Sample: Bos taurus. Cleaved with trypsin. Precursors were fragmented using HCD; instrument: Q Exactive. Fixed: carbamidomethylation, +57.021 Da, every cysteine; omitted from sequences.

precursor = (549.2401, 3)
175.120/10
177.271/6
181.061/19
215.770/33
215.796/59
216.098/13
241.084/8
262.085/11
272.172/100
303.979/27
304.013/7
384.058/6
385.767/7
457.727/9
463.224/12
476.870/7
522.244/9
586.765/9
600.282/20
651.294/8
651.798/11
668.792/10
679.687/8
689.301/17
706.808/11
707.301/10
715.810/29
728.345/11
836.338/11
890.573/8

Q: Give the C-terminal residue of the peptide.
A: The residue is arginine (R).

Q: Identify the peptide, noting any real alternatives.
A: SQEEEESVQHSSGGR, 99%

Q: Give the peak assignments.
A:
175.12: y1
216.10: b2
457.73: y9²⁺
463.22: y5
522.24: y10²⁺
586.77: y11²⁺
600.28: y6
651.29: y12²⁺
651.80: y12²⁺ M+1
706.81: y13-H2O²⁺
707.30: y13-NH3²⁺
715.81: y13²⁺
728.35: y7

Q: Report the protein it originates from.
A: G-patch domain containing 8 (GPATCH8, A0AAA9SQZ6), residues 614 to 628.

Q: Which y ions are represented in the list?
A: y1, y5, y6, y7, y9, y10, y11, y12 and y13.

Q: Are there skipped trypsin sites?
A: Count: 0.

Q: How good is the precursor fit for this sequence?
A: Error in ppm: +0.5 (calculated m/z 549.2398).